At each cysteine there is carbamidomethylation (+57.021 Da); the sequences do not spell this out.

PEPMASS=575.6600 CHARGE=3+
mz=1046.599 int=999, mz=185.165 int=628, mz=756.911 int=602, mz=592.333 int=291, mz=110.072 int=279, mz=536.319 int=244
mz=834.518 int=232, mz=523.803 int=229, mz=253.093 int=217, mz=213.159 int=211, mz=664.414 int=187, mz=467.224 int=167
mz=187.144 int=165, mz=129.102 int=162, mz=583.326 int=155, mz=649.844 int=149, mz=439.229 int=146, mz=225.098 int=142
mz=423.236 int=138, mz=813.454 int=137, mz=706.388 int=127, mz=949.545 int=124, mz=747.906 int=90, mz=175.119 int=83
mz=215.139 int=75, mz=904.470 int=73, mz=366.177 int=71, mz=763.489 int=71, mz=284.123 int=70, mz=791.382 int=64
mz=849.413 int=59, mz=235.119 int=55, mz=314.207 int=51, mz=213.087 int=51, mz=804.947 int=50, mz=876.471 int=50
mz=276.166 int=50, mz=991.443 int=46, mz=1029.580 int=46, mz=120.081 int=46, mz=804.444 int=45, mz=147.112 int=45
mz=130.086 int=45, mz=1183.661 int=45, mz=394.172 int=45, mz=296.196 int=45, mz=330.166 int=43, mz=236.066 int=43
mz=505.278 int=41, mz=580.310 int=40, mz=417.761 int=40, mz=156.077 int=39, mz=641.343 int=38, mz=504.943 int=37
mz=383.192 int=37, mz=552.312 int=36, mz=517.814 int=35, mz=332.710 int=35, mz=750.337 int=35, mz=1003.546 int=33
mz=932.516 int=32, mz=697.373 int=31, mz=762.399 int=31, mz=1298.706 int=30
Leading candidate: VLTLDHPDAVKLFTR
Conf.: 99%
Modifications: none | Calculated mass: 1723.9621 Da | Mass error: -2.3 ppm | Explained intensity: 85% | Protein: Geranylgeranyl pyrophosphate synthase (GGPS1, O95749) | Residues: 103-117
Ion assignments:
ion	m/z
H immonium	110.072
F immonium	120.081
y_1	175.119
a_2	185.165
LT-CO internal	187.144
PD internal	213.087
b_2	213.159
LT internal	215.139
DH-CO internal	225.098
HP internal	235.119
DH internal	253.093
y_2	276.166
PDA internal	284.123
b_3-H2O	296.196
b_3	314.207
TLD internal	330.166
y_5 2+	332.710
LDH internal	366.177
PDAV internal	383.192
y_7 2+	417.761
y_3	423.236
TLDH internal	467.224
y_13 3+	504.943
y_13 3+ isotope	505.278
y_9 2+	523.803
y_4	536.319
y_10-H2O 2+	583.326
y_10 2+	592.333
y_11 2+	649.844
y_5	664.414
y_12 2+	706.388
y_13-H2O 2+	747.906
y_13 2+	756.911
y_6	763.489
y_14-H2O 2+	804.444
y_14-NH3 2+	804.947
y_14 2+	813.454
y_7	834.518
y_8-NH3	932.516
y_8	949.545
y_9-NH3	1029.580
y_9	1046.599
y_10	1183.661

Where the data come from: The sample under study is from Homo sapiens. Digestion was done with trypsin. The fragments were produced by HCD.